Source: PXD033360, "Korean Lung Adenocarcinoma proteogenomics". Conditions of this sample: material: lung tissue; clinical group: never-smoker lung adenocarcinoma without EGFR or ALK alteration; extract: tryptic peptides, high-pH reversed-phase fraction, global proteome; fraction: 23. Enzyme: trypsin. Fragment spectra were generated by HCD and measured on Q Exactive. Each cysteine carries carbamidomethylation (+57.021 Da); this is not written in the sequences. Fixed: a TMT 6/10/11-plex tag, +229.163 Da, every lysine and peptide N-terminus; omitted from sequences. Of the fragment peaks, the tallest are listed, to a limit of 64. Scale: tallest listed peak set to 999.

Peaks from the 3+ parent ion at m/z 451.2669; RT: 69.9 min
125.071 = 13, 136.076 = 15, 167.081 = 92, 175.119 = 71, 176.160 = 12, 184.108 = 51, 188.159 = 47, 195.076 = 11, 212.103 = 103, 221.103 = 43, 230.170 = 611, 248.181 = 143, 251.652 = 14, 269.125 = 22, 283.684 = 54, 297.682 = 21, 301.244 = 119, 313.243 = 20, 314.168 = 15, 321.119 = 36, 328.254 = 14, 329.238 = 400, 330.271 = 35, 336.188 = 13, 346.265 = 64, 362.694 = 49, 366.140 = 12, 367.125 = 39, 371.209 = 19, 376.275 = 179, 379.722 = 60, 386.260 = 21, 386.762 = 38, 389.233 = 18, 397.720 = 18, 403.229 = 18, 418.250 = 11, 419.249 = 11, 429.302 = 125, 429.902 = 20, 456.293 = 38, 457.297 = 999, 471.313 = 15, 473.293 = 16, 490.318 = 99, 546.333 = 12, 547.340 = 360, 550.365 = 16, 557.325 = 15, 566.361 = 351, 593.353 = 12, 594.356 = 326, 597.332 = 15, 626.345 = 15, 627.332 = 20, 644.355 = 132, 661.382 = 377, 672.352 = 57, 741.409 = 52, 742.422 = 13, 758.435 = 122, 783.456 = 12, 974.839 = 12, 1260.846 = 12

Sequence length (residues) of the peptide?
8 residues long.

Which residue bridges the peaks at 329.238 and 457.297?
The spacing comes out at 128.059. That corresponds to glutamine (Q), residue mass 128.059.

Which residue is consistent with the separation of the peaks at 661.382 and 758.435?
Subtraction gives 97.053, which matches the residue mass of proline (P) (97.053).

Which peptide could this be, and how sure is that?
VQHPNGNK, 99%

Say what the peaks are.
- internal PN-CO, 184.108
- internal PN, 212.103
- cleaved tag, 230.170
- internal PNG, 269.125
- b3++, 297.682
- a1+, 301.244
- b1+, 329.238
- y5-NH3++, 371.209
- y1+, 376.275
- y5++, 379.722
- b5++, 403.229
- a2+, 429.302
- b2+, 457.297
- y2-NH3+, 473.293
- y2+, 490.318
- y3+, 547.340
- a3+, 566.361
- b3+, 594.356
- y4-NH3+, 644.355
- y4+, 661.382
- y5-NH3+, 741.409
- y5+, 758.435

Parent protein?
Immunoglobulin heavy constant mu (IGHM, P01871), residues 90 to 97; it is shared, with other genes numbering 1.

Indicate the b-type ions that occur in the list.
b1, b2, b3 and b5.